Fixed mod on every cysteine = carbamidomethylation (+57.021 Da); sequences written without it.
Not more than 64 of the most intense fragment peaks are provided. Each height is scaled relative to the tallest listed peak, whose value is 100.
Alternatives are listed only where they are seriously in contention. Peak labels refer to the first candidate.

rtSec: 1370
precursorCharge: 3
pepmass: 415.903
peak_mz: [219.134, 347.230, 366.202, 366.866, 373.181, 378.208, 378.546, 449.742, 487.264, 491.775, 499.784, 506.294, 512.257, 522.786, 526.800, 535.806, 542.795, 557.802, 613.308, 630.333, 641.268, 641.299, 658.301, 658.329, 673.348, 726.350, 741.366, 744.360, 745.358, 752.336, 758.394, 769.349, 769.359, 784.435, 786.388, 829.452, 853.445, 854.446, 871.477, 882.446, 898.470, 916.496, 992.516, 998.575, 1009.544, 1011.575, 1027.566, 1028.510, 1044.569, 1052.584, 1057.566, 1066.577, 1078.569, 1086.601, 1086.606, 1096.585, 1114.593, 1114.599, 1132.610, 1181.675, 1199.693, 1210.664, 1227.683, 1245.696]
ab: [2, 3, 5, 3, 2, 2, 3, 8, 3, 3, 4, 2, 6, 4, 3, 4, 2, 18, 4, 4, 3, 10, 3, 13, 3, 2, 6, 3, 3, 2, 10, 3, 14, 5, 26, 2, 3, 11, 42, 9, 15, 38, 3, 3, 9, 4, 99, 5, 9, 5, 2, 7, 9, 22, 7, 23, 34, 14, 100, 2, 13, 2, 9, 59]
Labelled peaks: y2 +SL = 219.134 | y3 +K = 347.230 | b3 +SRE = 373.181 | b5 +RE = 658.329 | b6 +Q = 786.388 | b8 +IK = 1027.566 | b9 +S = 1114.599 | b9^2 = 557.802 | b4-17 = 512.257 | b5-17 = 641.299 | b6-17 = 769.359 | b7-17 = 882.446 | b9-18 = 1096.585 | a5 = 630.333 | a6 = 758.394 | a9 = 1086.601 | prec = 1245.696
Interpretation: SREREQIKSL
P(correct): 0.99
Other contenders: none
Explained intensity: 45%
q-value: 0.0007
Protein: Keratin, type II cytoskeletal 1 (KRT1, P04264)
Residues: 178-187
Specificity: one end was not made by the enzyme

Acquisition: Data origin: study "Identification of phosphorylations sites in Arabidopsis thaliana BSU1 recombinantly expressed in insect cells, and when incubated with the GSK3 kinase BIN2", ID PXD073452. Material from Arabidopsis thaliana was analysed. The digesting enzyme was chymotrypsin.